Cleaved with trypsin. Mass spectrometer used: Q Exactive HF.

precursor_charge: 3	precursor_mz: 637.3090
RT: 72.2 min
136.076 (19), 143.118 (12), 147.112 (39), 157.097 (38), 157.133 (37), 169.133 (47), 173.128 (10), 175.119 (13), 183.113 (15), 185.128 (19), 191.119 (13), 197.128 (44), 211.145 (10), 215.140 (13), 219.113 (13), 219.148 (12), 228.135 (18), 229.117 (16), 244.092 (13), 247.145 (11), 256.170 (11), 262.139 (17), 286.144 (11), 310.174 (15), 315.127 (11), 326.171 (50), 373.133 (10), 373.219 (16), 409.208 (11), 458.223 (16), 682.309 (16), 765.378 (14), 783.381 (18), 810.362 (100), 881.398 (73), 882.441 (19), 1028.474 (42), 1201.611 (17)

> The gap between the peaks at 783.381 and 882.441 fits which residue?
They sit 99.060 apart, and that matches valine (V) (residue mass 99.068).

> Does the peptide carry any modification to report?
No reportable modification.

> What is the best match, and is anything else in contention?
1. LADGTPVEVFAGADQEYK (99%)

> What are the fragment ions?
- immonium Y, 136.076
- y1, 147.112
- a2, 157.133
- internal-PV-CO, 169.133
- b2, 185.128
- internal-FA-CO, 191.119
- internal-PV, 197.128
- internal-FA, 219.113
- internal-VF-CO, 219.148
- internal-VE, 229.117
- internal-DQ, 244.092
- internal-VF, 247.145
- y2, 310.174
- internal-ADQ, 315.127
- internal-PVE, 326.171
- internal-DQE, 373.133
- b5, 458.223
- y5, 682.309
- b8-H2O, 765.378
- b8, 783.381
- y7, 810.362
- y8, 881.398
- b9, 882.441
- y9, 1028.474